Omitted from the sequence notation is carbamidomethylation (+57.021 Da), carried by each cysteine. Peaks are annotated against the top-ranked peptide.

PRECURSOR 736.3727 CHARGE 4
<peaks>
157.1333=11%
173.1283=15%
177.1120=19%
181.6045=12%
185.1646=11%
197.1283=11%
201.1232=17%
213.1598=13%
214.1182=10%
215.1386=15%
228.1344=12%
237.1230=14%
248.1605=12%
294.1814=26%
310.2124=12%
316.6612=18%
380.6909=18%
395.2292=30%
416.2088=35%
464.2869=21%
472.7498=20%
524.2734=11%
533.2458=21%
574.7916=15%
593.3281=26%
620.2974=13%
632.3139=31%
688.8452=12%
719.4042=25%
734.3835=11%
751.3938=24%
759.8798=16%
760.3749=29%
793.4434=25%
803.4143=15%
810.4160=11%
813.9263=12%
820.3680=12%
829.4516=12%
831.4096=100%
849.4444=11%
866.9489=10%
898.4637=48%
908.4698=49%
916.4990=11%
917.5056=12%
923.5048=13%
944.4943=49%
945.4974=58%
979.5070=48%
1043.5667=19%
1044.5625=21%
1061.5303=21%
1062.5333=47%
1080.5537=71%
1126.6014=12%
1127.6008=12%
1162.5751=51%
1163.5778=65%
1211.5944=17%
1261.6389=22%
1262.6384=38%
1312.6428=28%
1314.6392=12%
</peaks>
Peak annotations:
  294.1814 y2
  464.2869 y4
  593.3281 y5
  793.4434 y7
  908.4698 y8
  979.5070 y9
  1080.5537 y10
  1211.5944 y11
  1312.6428 y12
  214.1182 b3
  810.4160 b8
  923.5048 b9
  620.2974 b12-18^2
Interpretation: AAATNRPQLSSCFLLTMTADSIEGIFK, very high, 99%
Chemical formula: C128H208N34O41S2 | Explained intensity: 24% | Cleavages seen: 12 of 26 | Precursor neutral mass: 2941.462 Da | Order taken from the database: T4-Q8, S10-L15, S21-I22, G24-I25, F26-K27

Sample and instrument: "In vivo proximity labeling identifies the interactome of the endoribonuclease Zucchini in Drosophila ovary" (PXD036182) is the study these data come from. Sample from Drosophila melanogaster. The sample: material: ovary; genotype: transgenic Zucchini-TurboID; treatment: bait: Zucchini-TurboID; extract: streptavidin-enriched biotinylated peptides. Protease for the digest: trypsin. Setup: Orbitrap Eclipse, HCD.